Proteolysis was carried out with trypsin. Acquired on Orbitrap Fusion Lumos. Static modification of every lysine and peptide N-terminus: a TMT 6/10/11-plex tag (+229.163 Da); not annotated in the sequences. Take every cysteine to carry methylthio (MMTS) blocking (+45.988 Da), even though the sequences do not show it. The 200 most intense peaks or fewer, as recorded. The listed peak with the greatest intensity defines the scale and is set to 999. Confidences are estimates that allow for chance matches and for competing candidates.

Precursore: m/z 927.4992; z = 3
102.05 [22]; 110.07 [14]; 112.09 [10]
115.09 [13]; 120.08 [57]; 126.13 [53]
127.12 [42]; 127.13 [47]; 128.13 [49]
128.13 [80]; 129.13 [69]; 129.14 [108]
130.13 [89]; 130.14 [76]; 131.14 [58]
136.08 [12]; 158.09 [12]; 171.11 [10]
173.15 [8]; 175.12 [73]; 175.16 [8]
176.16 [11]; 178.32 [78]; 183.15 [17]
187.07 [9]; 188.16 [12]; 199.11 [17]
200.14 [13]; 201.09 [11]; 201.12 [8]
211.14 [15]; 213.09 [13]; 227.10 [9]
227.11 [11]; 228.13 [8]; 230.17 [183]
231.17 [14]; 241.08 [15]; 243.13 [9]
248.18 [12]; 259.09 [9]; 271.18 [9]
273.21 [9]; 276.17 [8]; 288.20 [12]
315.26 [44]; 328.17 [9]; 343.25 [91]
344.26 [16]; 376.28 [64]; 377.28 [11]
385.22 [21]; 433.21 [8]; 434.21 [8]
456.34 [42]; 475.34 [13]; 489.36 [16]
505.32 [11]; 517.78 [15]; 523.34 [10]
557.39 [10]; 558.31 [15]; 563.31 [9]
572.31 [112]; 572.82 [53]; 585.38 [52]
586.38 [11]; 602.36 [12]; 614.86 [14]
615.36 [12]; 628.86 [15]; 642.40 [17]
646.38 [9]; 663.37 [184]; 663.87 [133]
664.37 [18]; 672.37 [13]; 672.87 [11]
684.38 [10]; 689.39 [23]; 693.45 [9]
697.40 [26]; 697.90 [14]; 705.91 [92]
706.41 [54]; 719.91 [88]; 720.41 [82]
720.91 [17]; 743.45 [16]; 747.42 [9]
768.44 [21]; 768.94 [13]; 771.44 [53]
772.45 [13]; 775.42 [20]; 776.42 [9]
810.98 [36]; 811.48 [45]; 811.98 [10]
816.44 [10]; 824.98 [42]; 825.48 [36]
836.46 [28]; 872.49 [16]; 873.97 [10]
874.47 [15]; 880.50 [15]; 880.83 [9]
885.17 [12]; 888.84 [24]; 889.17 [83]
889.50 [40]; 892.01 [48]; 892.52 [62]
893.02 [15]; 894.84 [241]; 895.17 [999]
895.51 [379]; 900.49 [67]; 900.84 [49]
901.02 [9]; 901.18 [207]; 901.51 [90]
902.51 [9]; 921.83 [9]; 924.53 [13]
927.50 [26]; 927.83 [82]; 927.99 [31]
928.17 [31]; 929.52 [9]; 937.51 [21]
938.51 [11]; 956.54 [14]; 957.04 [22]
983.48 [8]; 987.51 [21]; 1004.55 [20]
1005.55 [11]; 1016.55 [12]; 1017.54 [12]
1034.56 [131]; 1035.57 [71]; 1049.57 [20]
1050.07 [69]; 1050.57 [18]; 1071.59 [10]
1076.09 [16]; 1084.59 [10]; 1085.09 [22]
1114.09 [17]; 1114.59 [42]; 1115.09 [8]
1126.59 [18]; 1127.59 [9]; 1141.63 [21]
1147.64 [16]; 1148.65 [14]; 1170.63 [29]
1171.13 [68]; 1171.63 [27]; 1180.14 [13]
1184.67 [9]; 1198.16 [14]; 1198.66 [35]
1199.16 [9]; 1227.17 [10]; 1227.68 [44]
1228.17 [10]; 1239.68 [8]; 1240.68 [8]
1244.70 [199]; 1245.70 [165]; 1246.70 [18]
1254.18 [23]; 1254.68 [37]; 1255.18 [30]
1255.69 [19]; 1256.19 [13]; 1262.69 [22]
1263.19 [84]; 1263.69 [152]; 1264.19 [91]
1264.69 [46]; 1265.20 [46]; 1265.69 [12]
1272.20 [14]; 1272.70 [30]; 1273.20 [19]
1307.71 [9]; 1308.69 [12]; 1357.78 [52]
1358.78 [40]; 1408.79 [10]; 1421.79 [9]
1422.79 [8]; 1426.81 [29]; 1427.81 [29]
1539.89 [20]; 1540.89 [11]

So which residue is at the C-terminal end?
Arginine, symbol R.

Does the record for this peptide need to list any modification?
Yes. Modification list: phosphorylation on S10.

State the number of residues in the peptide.
The peptide is 22 residues long.

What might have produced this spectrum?
LLEGEESRIS(ph)LPLPTFSSLNLR 99%

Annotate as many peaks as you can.
precursor-H3PO4+++ at 894.84, y11+ at 1244.70, b10-H3PO4++ at 663.37, whole tag at 230.17, y11+ M+1 at 1245.70, b10-H3PO4++ M+1 at 663.87, y9+ at 1034.56, b8++ at 572.31, tag reporter at 129.14, b1+ at 343.25, tag reporter at 130.13, b11-H3PO4++ at 719.91, b11-H3PO4++ M+1 at 720.41, precursor+++ M+1 at 927.83, tag reporter at 128.13, tag reporter at 130.14, y1+ at 175.12, y9+ M+1 at 1035.57, tag reporter at 129.13, y21-H3PO4++ M+1 at 1171.13, b6+ at 900.49, y16-H3PO4++ M+1 at 892.52, tag reporter at 131.14, imm. F at 120.08, b8++ M+1 at 572.82, b5+ at 771.44, tag reporter at 126.13, b3+ at 585.38, y12+ at 1357.78, tag reporter at 128.13, y16-H3PO4++ at 892.01, tag reporter at 127.13, y11-NH3+ at 1227.68, a1+ at 315.26, b2+ at 456.34, y20-H3PO4++ M+1 at 1114.59, b13-H3PO4++ at 824.98, tag reporter at 127.12, y12+ M+1 at 1358.78, b13-H3PO4++ M+1 at 825.48, b20-H3PO4++ M+1 at 1198.66, precursor+++ M+2 at 928.17, y13-H3PO4+ at 1426.81, y21-H3PO4++ at 1170.63, y13-H3PO4+ M+1 at 1427.81, y7+ at 836.46, y21-H3PO4++ M+2 at 1171.63, precursor+++ at 927.50, y6+ at 689.39, y17-H3PO4++ M+1 at 957.04, b18-H3PO4++ M+1 at 1085.09, imm. E at 102.05, b12-H3PO4++ at 768.44, y8+ at 937.51, y3-NH3+ at 385.22, b7+ at 987.51, y19-H3PO4++ at 1049.57, y14-H3PO4+ at 1539.89, b10-H3PO4++ M+2 at 664.37, b8-NH3+ at 1126.59, y11+ M+2 at 1246.70, LP-CO internal at 183.15, b4+ at 642.40, y20-H3PO4++ at 1114.09, b11-H3PO4++ M+2 at 720.91, PT internal at 199.11, a5+ at 743.45, a6+ at 872.49, b1+ M+1 at 344.26, y10+ at 1147.64, EE-H2O internal at 241.08, y16-H3PO4++ M+2 at 893.02, b13++ M+1 at 874.47, y9++ at 517.78, b9++ at 628.86, LP internal at 211.14, b20-H3PO4++ at 1198.16, y17-H3PO4++ at 956.54, y10+ M+1 at 1148.65, whole tag M+1 at 231.17, y6-NH3+ at 672.37, LN-CO internal at 200.14, b5+ M+1 at 772.45, b12-H3PO4++ M+1 at 768.94, y5+ at 602.36, y2+ at 288.20, y1-NH3+ at 158.09, y9-NH3+ at 1017.54, y9-H2O+ at 1016.55, b3+ M+1 at 586.38, y8+ M+1 at 938.51, y14-H3PO4+ M+1 at 1540.89, imm. R-NH3 at 112.09, PT-CO internal at 171.11, b13++ at 873.97, b18-H3PO4++ at 1084.59, a3+ at 557.39, EE internal at 259.09, LE internal at 243.13, b8-H2O++ at 563.31, y2-NH3+ at 271.18, precursor-NH3+++ at 921.83, EG internal at 187.07, b20-H3PO4++ M+2 at 1199.16, PTFS internal at 433.21, SL internal at 201.12, b9-NH3+ M+1 at 1240.68, y20-H3PO4++ M+2 at 1115.09, LN internal at 228.13, b9-NH3+ at 1239.68

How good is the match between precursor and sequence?
theoretical_mz=927.4981; error=+1.2 ppm.

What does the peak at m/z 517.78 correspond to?
m/z 517.78: y9++, the last 9 residues (PTFSSLNLR), charge 2+.

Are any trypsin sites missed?
n = 1; after R8.